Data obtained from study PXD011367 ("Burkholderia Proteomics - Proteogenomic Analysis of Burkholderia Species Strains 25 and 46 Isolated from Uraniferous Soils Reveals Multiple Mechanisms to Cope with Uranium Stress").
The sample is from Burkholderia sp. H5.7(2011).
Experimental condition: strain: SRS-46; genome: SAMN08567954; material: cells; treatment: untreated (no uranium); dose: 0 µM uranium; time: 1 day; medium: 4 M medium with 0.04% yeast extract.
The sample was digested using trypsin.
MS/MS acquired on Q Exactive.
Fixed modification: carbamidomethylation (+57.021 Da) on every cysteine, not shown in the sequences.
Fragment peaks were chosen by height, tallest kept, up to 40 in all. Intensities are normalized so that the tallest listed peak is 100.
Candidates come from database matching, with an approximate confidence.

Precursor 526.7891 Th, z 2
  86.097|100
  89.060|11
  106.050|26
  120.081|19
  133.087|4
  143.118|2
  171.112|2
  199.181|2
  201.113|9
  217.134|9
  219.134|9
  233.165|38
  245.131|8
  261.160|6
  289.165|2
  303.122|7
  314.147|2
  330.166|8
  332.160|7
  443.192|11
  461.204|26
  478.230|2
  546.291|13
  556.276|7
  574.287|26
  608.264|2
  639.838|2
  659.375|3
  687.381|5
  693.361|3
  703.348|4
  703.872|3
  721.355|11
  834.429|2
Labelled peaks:
ion	m/z
imm L/I	86.097
y1	106.050
imm F	120.081
int PF-CO	217.134
y2	219.134
a2	233.165
int PF	245.131
b2	261.160
int SEL	330.166
int PFS	332.160
int PFSE	461.204
int PFSEL	574.287
a6	693.361
b6-H2O	703.348
b6	721.355
Best candidate: FIPFSELLS (50%); FLPFSELLS (50%)
These differ only by I and L, which have the same mass.